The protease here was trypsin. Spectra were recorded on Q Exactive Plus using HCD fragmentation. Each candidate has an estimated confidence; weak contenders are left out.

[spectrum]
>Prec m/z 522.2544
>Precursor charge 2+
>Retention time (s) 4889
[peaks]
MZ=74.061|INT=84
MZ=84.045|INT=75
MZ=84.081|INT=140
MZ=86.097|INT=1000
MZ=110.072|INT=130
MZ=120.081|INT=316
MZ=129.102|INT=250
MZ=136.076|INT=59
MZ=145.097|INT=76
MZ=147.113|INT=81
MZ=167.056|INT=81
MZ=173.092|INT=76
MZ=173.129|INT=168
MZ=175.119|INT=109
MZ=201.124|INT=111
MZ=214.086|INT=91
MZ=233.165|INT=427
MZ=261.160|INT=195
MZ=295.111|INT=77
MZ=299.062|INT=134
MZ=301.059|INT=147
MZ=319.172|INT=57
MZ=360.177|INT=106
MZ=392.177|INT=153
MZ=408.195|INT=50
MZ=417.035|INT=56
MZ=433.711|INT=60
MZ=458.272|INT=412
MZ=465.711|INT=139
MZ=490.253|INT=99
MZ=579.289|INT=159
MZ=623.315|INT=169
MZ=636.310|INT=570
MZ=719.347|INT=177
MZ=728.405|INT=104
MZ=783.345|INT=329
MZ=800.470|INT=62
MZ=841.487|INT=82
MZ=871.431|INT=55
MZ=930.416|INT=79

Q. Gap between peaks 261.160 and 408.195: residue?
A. Spacing 147.035 -> methionine (M) with oxidation, residue mass 147.035.

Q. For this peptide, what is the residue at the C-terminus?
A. It is arginine (R).

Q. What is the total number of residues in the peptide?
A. Residue count: 9.

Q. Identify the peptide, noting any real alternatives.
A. IFM[Oxidation]GPYSGR
Certainty: 99%

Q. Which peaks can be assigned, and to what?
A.
- 86.097: immonium L/I
- 120.081: immonium F
- 136.076: immonium Y
- 175.119: y1
- 233.165: a2
- 261.160: b2
- 295.111: internal-FM[Oxidation]
- 319.172: y3
- 360.177: y7-CH4SO++
- 392.177: y7++
- 408.195: b3
- 433.711: y8-CH4SO++
- 465.711: y8++
- 490.253: p-CH4SO++
- 579.289: y5
- 636.310: y6
- 719.347: y7-CH4SO
- 783.345: y7
- 930.416: y8

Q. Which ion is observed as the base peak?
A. Identity of m/z 86.097: immonium L/I - the immonium ion of leucine or isoleucine.